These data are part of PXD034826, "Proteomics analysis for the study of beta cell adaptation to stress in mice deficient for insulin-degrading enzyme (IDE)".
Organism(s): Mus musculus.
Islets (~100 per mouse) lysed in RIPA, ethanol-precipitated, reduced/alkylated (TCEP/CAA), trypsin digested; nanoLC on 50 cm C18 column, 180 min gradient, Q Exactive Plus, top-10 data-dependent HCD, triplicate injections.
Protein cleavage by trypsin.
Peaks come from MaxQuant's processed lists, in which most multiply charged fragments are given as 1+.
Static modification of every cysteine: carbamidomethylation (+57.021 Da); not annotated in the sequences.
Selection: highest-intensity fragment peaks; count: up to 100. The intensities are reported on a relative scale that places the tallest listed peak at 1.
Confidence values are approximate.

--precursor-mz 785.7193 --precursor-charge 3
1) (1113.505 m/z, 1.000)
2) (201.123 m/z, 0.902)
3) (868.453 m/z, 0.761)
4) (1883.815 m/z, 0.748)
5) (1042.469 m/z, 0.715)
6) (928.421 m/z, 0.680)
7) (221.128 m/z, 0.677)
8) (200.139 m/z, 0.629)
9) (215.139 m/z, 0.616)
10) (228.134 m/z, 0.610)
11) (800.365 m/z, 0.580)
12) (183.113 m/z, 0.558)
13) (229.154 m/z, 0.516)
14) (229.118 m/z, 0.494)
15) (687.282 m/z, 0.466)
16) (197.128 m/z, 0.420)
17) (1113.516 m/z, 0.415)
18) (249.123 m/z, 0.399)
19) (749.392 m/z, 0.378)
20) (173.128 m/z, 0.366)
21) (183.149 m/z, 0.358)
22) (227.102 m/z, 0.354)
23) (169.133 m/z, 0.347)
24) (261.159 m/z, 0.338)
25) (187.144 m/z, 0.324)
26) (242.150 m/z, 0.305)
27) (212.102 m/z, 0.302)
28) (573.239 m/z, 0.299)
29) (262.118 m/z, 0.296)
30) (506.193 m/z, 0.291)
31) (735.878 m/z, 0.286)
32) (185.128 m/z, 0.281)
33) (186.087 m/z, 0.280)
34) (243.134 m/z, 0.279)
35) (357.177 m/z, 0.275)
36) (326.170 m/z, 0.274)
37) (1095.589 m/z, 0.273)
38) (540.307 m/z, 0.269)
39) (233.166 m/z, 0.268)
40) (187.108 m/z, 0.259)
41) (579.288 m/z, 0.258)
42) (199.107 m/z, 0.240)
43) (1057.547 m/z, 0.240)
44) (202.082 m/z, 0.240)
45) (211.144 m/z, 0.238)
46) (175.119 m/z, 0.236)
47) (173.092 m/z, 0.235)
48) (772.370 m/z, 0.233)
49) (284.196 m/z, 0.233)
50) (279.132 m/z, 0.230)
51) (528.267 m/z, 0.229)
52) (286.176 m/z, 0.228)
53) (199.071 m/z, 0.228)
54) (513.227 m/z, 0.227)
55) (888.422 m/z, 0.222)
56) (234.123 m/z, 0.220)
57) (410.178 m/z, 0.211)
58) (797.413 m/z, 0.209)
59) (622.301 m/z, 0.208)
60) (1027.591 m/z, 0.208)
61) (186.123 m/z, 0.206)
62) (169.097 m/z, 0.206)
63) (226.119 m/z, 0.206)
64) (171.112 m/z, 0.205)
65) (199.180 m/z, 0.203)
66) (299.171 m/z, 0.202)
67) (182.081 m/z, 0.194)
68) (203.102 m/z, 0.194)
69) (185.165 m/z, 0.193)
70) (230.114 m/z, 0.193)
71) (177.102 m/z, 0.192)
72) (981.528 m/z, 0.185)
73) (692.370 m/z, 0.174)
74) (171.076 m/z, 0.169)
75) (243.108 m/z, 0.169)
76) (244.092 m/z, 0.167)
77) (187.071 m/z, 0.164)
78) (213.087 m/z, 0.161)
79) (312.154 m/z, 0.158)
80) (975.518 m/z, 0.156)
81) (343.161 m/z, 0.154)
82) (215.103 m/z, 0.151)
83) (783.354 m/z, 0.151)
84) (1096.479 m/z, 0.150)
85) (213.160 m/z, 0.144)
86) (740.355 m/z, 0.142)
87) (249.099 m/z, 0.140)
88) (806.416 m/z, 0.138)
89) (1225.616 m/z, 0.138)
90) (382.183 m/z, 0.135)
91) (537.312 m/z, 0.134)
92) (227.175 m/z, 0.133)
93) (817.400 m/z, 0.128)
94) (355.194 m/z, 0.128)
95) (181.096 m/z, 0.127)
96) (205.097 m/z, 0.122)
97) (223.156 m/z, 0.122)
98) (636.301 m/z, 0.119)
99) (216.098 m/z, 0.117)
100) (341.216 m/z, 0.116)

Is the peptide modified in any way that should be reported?
No modification to report.

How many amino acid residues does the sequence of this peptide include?
Number of residues: 21.

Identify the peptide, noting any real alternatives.
SNAHYNLQNAFNLAEQHLGLT
Match confidence: 99%
Also possible: none found

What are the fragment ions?
m/z 1113.505: b10
m/z 868.453: y8
m/z 1042.469: b9
m/z 928.421: b8
m/z 215.139: y2-H2O
m/z 800.365: b7
m/z 687.282: b6
m/z 573.239: b5
m/z 326.170: y6-NH3^2
m/z 1095.589: y10
m/z 540.307: y5
m/z 202.082: b2
m/z 772.370: a7
m/z 284.196: int(LGL)
m/z 513.227: b9-NH3^2
m/z 410.178: b4
m/z 797.413: y7
m/z 299.171: int(NLA)
m/z 981.528: y9
m/z 1096.479: b10-NH3
m/z 1225.616: y11-NH3
m/z 382.183: a4

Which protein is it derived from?
Spectrin beta chain, non-erythrocytic 1 (Sptbn1, Q62261), residues 228 to 248.

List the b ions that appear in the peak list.
b2, b4, b5, b6, b7, b8, b9 and b10.